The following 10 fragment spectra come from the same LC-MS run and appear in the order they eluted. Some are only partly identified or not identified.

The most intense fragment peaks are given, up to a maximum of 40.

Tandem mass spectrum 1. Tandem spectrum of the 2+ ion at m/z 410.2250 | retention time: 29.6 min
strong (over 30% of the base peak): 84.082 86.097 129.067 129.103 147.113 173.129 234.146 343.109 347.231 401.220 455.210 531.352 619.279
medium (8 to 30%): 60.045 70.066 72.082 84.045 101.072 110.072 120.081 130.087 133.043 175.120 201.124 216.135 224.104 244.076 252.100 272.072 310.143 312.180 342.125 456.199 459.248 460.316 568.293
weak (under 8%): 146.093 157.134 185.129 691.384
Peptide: QC(+57.02)ALISK - 0.98
Peak annotations:
| m/z | ion |
|---|---|
| 60.045 | imm. S |
| 84.045 | imm. Q-NH3 |
| 84.082 | imm. K-NH3 |
| 86.097 | imm. L/I |
| 101.072 | a1 |
| 129.103 | y1-H2O |
| 130.087 | y1-NH3 |
| 133.043 | imm. C(cam) |
| 147.113 | y1 |
| 157.134 | int(AL-CO) |
| 173.129 | int(IS-CO) |
| 185.129 | int(AL) |
| 201.124 | int(IS) |
| 216.135 | y2-H2O |
| 234.146 | y2 |
| 272.072 | b2-NH3 |
| 342.125 | b3-H2O |
| 343.109 | b3-NH3 |
| 347.231 | y3 |
| 401.220 | precursor-H2O^2+ |
| 455.210 | b4-H2O |
| 460.316 | y4 |
| 531.352 | y5 |
| 568.293 | b5-H2O |
| 691.384 | y6 |

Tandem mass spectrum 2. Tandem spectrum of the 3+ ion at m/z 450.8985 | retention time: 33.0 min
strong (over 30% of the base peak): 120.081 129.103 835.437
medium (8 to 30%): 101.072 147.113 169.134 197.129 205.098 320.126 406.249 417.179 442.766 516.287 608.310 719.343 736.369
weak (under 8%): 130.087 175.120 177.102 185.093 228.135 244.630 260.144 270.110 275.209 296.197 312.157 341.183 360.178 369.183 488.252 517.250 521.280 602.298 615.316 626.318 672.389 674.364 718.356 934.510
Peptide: STMPGSVGPQVYK - 0.90
Peak annotations:
| m/z | ion |
|---|---|
| 101.072 | imm. Q |
| 129.103 | y1-H2O |
| 130.087 | y1-NH3 |
| 147.113 | y1 |
| 320.126 | b3 |
| 417.179 | b4 |
| 516.287 | y10^2+ |
| 674.364 | y6-NH3 |
| 934.510 | y9 |

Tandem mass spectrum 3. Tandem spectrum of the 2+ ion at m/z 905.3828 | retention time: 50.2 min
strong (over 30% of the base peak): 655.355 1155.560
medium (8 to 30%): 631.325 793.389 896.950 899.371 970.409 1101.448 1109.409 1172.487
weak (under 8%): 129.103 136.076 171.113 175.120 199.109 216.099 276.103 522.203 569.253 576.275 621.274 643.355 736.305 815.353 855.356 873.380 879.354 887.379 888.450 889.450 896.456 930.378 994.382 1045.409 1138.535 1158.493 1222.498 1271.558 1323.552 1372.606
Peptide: TPSSNTLDDYM(+15.99)SC(+57.02)FR - 0.90
Peak annotations:
| m/z | ion |
|---|---|
| 136.076 | imm. Y |
| 171.113 | a2 |
| 175.120 | y1 |
| 199.109 | b2 |
| 569.253 | y4 |
| 815.353 | y6-CH4SO |
| 873.380 | precursor-CH4SO^2+ |
| 879.354 | y6 |
| 930.378 | y7-CH4SO |
| 994.382 | y7 |
| 1045.409 | y8-CH4SO |
| 1109.409 | y8 |
| 1158.493 | y9-CH4SO |
| 1222.498 | y9 |
| 1323.552 | y10 |

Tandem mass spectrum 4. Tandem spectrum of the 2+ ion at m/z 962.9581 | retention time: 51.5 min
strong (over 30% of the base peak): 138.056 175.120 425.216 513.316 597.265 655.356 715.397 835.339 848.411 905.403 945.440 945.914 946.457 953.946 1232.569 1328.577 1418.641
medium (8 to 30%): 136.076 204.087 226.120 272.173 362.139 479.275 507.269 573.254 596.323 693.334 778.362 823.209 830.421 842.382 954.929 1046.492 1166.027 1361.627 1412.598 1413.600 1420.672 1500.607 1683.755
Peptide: LQAGHGEWTDDMAPALGR - 0.99
Peak annotations:
| m/z | ion |
|---|---|
| 175.120 | y1 |
| 479.275 | a5 |
| 507.269 | b5 |
| 513.316 | y5 |
| 693.334 | b7 |
| 715.397 | y7 |
| 778.362 | y14^2+ |
| 830.421 | y8 |
| 842.382 | y16^2+ |
| 945.440 | y9 |
| 953.946 | precursor-H2O^2+ |
| 1046.492 | y10 |
| 1232.569 | y11 |
| 1361.627 | y12 |
| 1412.598 | b13 |
| 1413.600 | b13 isotope |
| 1418.641 | y13 |
| 1683.755 | y16 |

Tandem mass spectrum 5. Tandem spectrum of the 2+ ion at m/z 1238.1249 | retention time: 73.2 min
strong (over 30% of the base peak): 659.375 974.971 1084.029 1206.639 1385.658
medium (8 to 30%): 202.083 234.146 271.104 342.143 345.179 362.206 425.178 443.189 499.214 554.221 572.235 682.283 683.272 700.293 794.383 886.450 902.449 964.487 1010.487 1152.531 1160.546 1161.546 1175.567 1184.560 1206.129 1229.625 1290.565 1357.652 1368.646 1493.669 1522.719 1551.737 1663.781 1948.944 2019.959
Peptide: VVGIHMQGLGC(+57.02)DEM(+15.99)LQGFAVAVK - 0.30 / VVGIHM(+15.99)QGLGC(+57.02)DEMLQGFAVAVK - 0.30
Positional isomers that this scan does not fully resolve.
Peak annotations (first sequence):
| m/z | ion |
|---|---|
| 1522.719 | y14-H2O |

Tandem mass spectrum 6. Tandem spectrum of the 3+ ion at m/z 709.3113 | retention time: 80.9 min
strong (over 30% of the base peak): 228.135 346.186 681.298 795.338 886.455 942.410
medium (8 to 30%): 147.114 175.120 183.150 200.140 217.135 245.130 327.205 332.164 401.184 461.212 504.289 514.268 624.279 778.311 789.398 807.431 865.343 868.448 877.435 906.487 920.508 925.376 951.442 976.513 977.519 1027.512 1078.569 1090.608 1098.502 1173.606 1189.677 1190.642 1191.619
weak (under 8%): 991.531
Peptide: SENNC(+57.02)FLYGVFNGYDGNR - 0.99
Peak annotations:
| m/z | ion |
|---|---|
| 175.120 | y1 |
| 346.186 | y3 |
| 461.212 | y4 |
| 624.279 | y5 |
| 681.298 | y6 |
| 778.311 | y7-NH3 |
| 795.338 | y7 |
| 925.376 | y8-NH3 |
| 942.410 | y8 |
| 1098.502 | y10 |

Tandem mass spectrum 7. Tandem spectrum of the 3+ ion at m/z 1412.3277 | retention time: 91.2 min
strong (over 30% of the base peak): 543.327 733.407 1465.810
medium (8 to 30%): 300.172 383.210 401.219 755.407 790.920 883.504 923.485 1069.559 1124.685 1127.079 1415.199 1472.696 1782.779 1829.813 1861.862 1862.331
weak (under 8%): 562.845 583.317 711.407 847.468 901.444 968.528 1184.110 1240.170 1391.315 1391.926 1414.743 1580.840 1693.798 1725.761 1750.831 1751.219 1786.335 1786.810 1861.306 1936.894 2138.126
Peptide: LWTLSANDM(+15.99)EDDSM(+15.99)DLIDSDELLDPEDLKKPDPASLR - 0.90
Peak annotations:
| m/z | ion |
|---|---|
| 300.172 | b2 |
| 383.210 | b3-H2O |
| 401.219 | b3 |
| 543.327 | y5 |
| 562.845 | y10^2+ |
| 711.407 | int(PEDLKK) |
| 733.407 | y13^2+ |
| 755.407 | y7 |
| 790.920 | y14^2+ |
| 847.468 | y15^2+ |
| 883.504 | y8 |
| 901.444 | b8 |
| 968.528 | y17^2+ |
| 1069.559 | y19^2+ |
| 1124.685 | y10 |
| 1127.079 | y20^2+ |
| 1240.170 | y22^2+ |
| 1465.810 | y13 |
| 1580.840 | y14 |
| 2138.126 | y19 |

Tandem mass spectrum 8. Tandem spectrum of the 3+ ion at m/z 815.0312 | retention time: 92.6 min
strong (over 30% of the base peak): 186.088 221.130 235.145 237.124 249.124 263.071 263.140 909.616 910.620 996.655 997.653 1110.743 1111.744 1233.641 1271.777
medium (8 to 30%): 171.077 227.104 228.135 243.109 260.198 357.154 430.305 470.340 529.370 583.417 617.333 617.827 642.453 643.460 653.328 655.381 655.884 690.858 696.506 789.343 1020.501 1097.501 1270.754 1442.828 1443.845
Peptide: VYINYYDM(+15.99)NAANVGWNNSTFA - 0.60
Peak annotations:
| m/z | ion |
|---|---|
| 235.145 | a2 |
| 237.124 | y2 |
| 263.140 | b2 |
| 653.328 | b5 |
Likely co-fragmented peptide: NAGNC(+57.02)LSPAVIVGLLK/2 at m/z 813.46, with b2 186.088, b3 243.109, y2 260.198, b4 357.154, y4 430.305, y5 529.370, y6 642.453, y9 909.616

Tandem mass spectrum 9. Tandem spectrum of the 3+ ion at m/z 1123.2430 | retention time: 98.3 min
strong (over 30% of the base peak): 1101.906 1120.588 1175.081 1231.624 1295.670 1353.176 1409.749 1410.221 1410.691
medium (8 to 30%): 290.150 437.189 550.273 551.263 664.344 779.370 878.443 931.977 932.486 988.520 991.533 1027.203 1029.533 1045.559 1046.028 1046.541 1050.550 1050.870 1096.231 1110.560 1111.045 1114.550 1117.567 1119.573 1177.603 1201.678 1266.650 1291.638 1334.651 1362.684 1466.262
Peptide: AFAM(+15.99)IIDKLEEDISSSMTNSTAASRPPVTLR - 0.90
Peak annotations:
| m/z | ion |
|---|---|
| 290.150 | b3 |
| 437.189 | b4 |
| 550.273 | b5 |
| 931.977 | y18^2+ |
| 932.486 | y18^2+ isotope |
| 988.520 | y19^2+ |
| 1046.028 | y20^2+ |
| 1101.906 | precursor-CH4SO^3+ |
| 1110.560 | y21^2+ |
| 1117.567 | precursor-NH3^3+ |
| 1175.081 | y22^2+ |
| 1231.624 | y23^2+ |
| 1295.670 | y24^2+ |
| 1334.651 | b25-H2O^2+ |
| 1353.176 | y25^2+ |
| 1409.749 | y26^2+ |
| 1466.262 | y27^2+ |
Likely co-fragmented peptide: LGEHNIDVLEGNEQFINAAKIITHPNFNGNTLDNDIM(+15.99)LIK/4 at m/z 1123.58, with b5 551.263, b6 664.344, b7 779.370, b8 878.443, b9 991.533, b12 1291.638

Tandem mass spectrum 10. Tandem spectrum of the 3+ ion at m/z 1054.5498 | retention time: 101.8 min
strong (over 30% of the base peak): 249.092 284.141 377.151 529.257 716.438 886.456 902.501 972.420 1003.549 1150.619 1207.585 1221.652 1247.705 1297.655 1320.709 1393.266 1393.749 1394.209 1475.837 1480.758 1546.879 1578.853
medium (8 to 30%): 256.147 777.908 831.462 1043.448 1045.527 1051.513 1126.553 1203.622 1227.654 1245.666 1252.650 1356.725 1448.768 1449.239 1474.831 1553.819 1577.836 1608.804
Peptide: TM(+15.99)QPLAVLAFHSAAVQC(+57.02)VAFTADGLLAAGSK - 0.90
Peak annotations:
| m/z | ion |
|---|---|
| 249.092 | b2 |
| 377.151 | b3 |
| 716.438 | y8 |
| 831.462 | y9 |
| 902.501 | y10 |
| 1003.549 | y11 |
| 1150.619 | y12 |
| 1221.652 | y13 |
| 1252.650 | y25^2+ |
| 1320.709 | y14 |
| 1393.266 | y28^2+ |
| 1448.768 | y29-NH3^2+ |
| 1480.758 | y15 |
| 1553.819 | b15 |
| 1608.804 | y16 |

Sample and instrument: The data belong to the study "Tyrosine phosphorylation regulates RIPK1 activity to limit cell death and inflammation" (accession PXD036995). Source organism: Homo sapiens. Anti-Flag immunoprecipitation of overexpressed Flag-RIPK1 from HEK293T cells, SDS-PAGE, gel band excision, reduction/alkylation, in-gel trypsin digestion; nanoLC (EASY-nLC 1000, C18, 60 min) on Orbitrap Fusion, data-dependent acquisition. Experimental condition: strain: HEK293T; material: cells; genotype: overexpression of Flag-tagged human RIPK1; treatment: anti-Flag pull-down of Flag-RIPK1; extract: anti-Flag immunoprecipitate, in-gel tryptic digest. The proteins underwent trypsin digestion. Acquisition: HCD on Orbitrap Fusion.